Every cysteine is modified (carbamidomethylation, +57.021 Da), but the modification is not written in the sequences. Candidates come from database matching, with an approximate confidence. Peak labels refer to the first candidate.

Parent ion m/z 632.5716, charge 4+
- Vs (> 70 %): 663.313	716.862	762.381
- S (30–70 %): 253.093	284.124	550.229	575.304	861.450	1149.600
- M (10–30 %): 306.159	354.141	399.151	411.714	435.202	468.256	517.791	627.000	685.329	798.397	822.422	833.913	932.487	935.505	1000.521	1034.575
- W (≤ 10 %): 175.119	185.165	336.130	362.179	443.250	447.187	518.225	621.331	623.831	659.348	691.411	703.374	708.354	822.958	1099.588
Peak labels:
y1+: 175.119
internal DPA: 284.124
y2+: 306.159
b6++: 362.179
internal DPAD: 399.151
b7++: 411.714
y3+: 435.202
internal PADY: 447.187
b8++: 468.256
b9++: 517.791
internal PADYA: 518.225
y4+: 550.229
b10++: 575.304
b11++: 623.831
b12++: 659.348
y5+: 663.313
b13-NH3++: 708.354
b13++: 716.862
y6+: 762.381
b14++: 798.397
b7+: 822.422
b15++: 833.913
y7+: 861.450
y8+: 932.487
b8+: 935.505
b9+: 1034.575
b10+: 1149.600
Putative peptide: NHRDVTVIVDPADYAVVLDEMR
Posterior probability: 99%
Precursor error: +1.4 ppm; Share of listed intensity explained: 84%; Bond coverage: 16 of 21; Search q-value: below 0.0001; Protein: Bifunctional purine biosynthesis protein PurH (purH, Q0KEC0); Species: Cupriavidus necator; Observed mass: 2526.257 Da; Residues the ladder does not order: N1-T6
Probably mixed in: DHTLFALVDGHVQFAVK (3+, m/z 633.00): b2+ 253.093, b3+ 354.141, b6+ 685.329, y6+ 691.411, y9+ 1000.521, y10+ 1099.588

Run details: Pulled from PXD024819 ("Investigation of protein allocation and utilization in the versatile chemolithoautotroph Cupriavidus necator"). Sample species: Cupriavidus necator H16. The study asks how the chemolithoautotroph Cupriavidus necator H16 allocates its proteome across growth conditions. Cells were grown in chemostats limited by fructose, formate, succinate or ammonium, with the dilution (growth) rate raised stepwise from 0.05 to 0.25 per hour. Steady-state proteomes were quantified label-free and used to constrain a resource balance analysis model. Sample details: strain: H16 (DSM 428); genome: GCA_000009285.2; material: whole cells; setting: chemostat steady state; medium: minimal medium, ammonium limitation (fructose carbon source); dilution rate: 0.25 per hour. The peptides result from digestion with trypsin. Instrument used: Q Exactive HF. Fragmentation used: HCD.